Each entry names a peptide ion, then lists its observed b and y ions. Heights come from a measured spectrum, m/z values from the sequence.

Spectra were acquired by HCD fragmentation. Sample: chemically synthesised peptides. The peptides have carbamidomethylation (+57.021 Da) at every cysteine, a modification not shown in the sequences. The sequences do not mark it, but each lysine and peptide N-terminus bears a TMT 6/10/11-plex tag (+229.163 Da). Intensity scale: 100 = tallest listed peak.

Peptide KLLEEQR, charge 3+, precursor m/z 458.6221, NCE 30
175.1190	37	y(1)
294.2177	11	b(1)²⁺
303.1775	58	y(2)
350.7597	13	b(2)²⁺
407.3018	21	b(3)²⁺
432.2201	6	y(3)
471.8231	36	b(4)²⁺
536.3444	100	b(5)²⁺
600.3737	21	b(6)²⁺
674.3468	7	y(5)

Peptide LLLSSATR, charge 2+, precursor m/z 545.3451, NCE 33
175.1190	100	y(1)
276.1666	8	y(2)
343.2543	74	b(1)
347.2037	7	y(3)
434.2358	11	y(4)
456.3383	48	b(2)
521.2678	34	y(5)
569.4224	35	b(3)
634.3519	43	y(6)
656.4544	24	b(4)
743.4865	38	b(5)
747.4359	86	y(7)
814.5236	51	b(6)
915.5712	37	b(7)

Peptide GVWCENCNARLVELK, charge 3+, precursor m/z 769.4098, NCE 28
287.1917	27	b(1)
376.2757	64	y(1)
386.2601	55	b(2)
489.3598	82	y(2)
529.3502	18	y(7)²⁺
572.3394	36	b(3)
586.3716	9	y(8)²⁺
618.4024	64	y(3)
717.4708	45	y(4)
723.4084	100	y(10)²⁺
732.3701	18	b(4)
738.8373	45	b(10)²⁺
787.9297	18	y(11)²⁺
830.5549	45	y(5)
861.4127	45	b(5)
867.9451	36	y(12)²⁺
909.4349	82	b(13)²⁺
960.9847	64	y(13)²⁺
975.4556	18	b(6)
1010.5189	18	y(14)²⁺

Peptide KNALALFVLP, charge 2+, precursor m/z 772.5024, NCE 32
116.0706	4	y(1)
229.1547	6	y(2)
478.8183	12	b(5)²⁺
535.3604	44	b(6)²⁺
608.8945	100	b(7)²⁺
658.4288	93	b(8)²⁺
701.4710	1	b(2)
714.9708	18	b(9)²⁺
772.4968	3	y(7)
956.6293	2	b(5)
1069.7134	3	b(6)
1216.7819	4	b(7)
1315.8502	4	b(8)

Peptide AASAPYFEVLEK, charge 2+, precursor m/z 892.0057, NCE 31
301.2073	28	b(1)
372.2444	32	b(2)
376.2757	48	y(1)
459.2765	42	b(3)
505.3183	27	y(2)
530.3136	100	b(4)
618.4024	27	y(3)
627.3663	8	b(5)
717.4708	22	y(4)
790.4297	12	b(6)
846.5134	13	y(5)
937.4981	11	b(7)
993.5818	12	y(6)
1066.5406	20	b(8)
1156.6451	5	y(7)
1165.6091	17	b(9)
1253.6979	82	y(8)
1278.6931	11	b(10)
1324.7350	15	y(9)
1407.7357	13	b(11)
1411.7671	17	y(10)
1482.8042	15	y(11)